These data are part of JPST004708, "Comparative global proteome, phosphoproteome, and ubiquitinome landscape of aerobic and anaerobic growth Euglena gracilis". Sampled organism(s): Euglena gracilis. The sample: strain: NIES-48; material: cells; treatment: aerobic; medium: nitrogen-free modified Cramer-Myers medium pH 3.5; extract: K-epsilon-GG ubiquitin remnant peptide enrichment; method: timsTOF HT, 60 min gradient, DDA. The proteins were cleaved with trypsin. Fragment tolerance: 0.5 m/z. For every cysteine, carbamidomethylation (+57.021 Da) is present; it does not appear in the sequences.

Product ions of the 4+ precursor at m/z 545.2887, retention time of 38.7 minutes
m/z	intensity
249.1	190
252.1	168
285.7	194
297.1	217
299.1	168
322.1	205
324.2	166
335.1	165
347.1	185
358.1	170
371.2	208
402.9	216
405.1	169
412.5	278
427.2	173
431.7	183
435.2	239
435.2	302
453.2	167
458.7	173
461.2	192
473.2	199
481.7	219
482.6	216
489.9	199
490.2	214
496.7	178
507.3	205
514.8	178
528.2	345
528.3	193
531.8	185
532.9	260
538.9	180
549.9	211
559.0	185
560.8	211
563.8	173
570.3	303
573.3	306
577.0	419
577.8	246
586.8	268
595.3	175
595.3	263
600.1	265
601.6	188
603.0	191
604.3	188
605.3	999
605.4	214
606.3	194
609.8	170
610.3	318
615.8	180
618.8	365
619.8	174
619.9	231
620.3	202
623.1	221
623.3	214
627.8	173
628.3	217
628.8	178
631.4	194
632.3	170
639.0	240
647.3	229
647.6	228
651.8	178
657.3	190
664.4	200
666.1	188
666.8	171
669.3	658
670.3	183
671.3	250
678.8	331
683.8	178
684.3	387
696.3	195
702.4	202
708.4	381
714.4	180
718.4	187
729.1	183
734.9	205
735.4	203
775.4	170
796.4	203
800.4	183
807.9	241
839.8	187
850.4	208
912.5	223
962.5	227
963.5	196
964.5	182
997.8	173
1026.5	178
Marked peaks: [(322.1, "y2"), (435.2, "y3"), (669.3, "y5"), (912.5, "y7"), (1026.5, "y8"), (684.3, "y11^2"), (807.9, "y13^2"), (249.1, "a2"), (577.0, "b10^2 or y14^3"), (670.3, "y5+i")]
Assignment: YLSSIFTLQVNDKPHLM(ox)R [almost certain]
Chemical formula: C98H156N26O28S | Cleavages seen: 7 of 17 | Neutral mass: 2177.126 Da | Order taken from the database: Y1-I5, F6-T7, L8-V10, D12-K13, P14-H15, M17-R18